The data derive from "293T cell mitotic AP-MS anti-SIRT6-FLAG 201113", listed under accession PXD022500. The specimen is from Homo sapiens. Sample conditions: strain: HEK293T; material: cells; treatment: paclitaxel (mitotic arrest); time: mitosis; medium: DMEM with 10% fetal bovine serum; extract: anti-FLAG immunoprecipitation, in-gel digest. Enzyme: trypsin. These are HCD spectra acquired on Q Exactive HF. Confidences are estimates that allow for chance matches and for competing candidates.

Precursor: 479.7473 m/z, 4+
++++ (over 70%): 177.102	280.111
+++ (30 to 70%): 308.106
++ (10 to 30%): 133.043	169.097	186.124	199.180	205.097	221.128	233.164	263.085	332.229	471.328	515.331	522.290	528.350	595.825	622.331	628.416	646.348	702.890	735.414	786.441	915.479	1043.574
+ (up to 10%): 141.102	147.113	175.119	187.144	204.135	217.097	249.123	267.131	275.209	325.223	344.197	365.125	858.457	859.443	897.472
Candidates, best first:
  GFC[Carbamidomethyl]FITFKEEEPVK[Carbamidomethyl]K (prob. 0.45)
  GFC[Carbamidomethyl]FITFKEEEPVKK[Carbamidomethyl] (prob. 0.20)
Same sequence; the site is what is uncertain.
Precursor neutral mass: 1914.960 Da
Matched peaks (best match):
m/z 177.102: a(2)
m/z 280.111: int. FC[Carbamidomethyl]-CO
m/z 308.106: int. FC[Carbamidomethyl]
m/z 528.350: y(4)
m/z 133.043: C(cam) immonium
m/z 646.348: y(10)²⁺
m/z 332.229: y(2)
m/z 221.128: int. TF-CO
m/z 915.479: y(7)
m/z 522.290: y(8)²⁺
m/z 702.890: y(11)²⁺
m/z 595.825: y(9)²⁺
m/z 205.097: b(2)
m/z 786.441: y(6)
m/z 1043.574: y(8)
m/z 147.113: y(1)
m/z 365.125: b(3)
m/z 249.123: int. TF
m/z 897.472: y(7)-H2O